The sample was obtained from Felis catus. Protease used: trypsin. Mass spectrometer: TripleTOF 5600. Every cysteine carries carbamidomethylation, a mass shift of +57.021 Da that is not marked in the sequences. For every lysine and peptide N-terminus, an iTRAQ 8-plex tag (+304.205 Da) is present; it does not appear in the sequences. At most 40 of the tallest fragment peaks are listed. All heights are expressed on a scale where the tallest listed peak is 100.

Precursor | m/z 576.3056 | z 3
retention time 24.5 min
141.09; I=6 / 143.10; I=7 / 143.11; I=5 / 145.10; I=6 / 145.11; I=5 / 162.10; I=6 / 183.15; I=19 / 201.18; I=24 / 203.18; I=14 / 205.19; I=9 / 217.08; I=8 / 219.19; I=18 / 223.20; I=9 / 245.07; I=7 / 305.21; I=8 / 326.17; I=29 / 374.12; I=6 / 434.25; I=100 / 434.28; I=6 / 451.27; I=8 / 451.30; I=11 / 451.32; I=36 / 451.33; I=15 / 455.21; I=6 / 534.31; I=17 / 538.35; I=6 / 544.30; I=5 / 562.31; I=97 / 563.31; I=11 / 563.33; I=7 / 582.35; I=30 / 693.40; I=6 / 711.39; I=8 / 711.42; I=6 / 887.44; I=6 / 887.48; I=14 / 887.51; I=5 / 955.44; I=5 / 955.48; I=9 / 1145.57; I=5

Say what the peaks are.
{"internal PLD": 326.17, "internal DEE": 374.12, "b1": 434.25, "y1": 451.32, "internal PLDE": 455.21, "a2": 534.31, "b2-18": 544.30, "b2": 562.31, "y2": 582.35, "y3-18": 693.40, "b5": 887.48, "y5": 955.48, "b7": 1145.57}

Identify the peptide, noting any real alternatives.
1) EQPLDEEMK - very high

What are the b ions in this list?
b1, b2, b5 and b7.

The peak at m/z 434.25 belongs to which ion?
What appears at m/z 434.25 is b1, namely the first residue (E), charge 1+.

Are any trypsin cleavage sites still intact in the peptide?
The peptide contains none.